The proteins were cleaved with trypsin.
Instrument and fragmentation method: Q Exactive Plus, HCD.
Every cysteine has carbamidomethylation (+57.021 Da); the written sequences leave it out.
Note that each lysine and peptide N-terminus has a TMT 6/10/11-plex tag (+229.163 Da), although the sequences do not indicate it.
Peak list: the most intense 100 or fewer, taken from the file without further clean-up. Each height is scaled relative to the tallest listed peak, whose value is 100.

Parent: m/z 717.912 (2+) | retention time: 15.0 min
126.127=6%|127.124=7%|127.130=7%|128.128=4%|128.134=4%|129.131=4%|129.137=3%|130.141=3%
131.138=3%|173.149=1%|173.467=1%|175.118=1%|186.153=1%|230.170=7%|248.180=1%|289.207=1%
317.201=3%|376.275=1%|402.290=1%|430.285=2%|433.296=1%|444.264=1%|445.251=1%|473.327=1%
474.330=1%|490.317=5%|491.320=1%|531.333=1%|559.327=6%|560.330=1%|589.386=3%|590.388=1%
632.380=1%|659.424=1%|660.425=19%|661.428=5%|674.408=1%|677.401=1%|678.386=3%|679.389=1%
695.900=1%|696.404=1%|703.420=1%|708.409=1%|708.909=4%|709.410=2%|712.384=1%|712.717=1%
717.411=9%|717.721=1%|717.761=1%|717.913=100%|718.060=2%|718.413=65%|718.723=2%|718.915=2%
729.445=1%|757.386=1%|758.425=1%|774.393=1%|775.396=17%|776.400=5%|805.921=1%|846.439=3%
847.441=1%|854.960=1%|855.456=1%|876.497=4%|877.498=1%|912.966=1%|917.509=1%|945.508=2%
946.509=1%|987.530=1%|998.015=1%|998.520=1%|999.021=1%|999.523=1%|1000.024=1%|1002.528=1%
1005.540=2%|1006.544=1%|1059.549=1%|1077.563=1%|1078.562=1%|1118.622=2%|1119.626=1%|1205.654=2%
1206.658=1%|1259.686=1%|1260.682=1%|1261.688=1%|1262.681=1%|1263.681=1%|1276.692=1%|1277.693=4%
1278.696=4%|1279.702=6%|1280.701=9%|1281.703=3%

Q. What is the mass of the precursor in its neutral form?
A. With 1.00728 as the proton mass, (m/z − 1.00728) × 2 = 1433.809 Da.

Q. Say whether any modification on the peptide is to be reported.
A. Yes. To be listed: deamidation on N5.

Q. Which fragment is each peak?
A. 376.275 y1, 433.296 y2, 490.317 y3, 589.386 y4, 660.425 y5, 876.497 y7, 1005.540 y8, 1118.622 y9, 317.201 b1, 430.285 b2, 559.327 b3, 775.396 b5, 846.439 b6, 945.508 b7, 1002.528 b8, 1059.549 b9, 758.425 y6-NH3, 987.530 y8-H2O, 757.386 b5-H2O, 289.207 a1, 402.290 a2, 531.333 a3, 917.509 a7, 708.909 p-H2O(2+), 717.913 p(2+), 230.170 intact tag, 126.127 reporter, 127.124 reporter, 127.130 reporter, 128.128 reporter, 128.134 reporter, 129.131 reporter, 129.137 reporter, 130.141 reporter, 131.138 reporter, 491.320 y3 isotope, 560.330 b3 isotope, 590.388 y4 isotope, 661.428 y5 isotope, 709.410 p-H2O(2+) isotope, 718.413 p(2+) isotope, 718.915 p(2+) 2nd isotope, 776.400 b5 isotope, 847.441 b6 isotope, 877.498 y7 isotope, 946.509 b7 isotope, 1006.544 y8 isotope, 1119.626 y9 isotope

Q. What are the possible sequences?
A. SLETN[Deamidated]AVGGK
Confidence: 99%

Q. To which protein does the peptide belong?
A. Putative farnesyl pyrophosphate protein (CTHT_0028580, G0S7R8, Chaetomium thermophilum), residues 41 to 50.

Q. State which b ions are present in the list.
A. b1, b2, b3, b5, b6, b7, b8 and b9.

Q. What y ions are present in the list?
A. y1, y2, y3, y4, y5, y7, y8 and y9.

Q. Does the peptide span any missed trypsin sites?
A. Missed cleavages: none.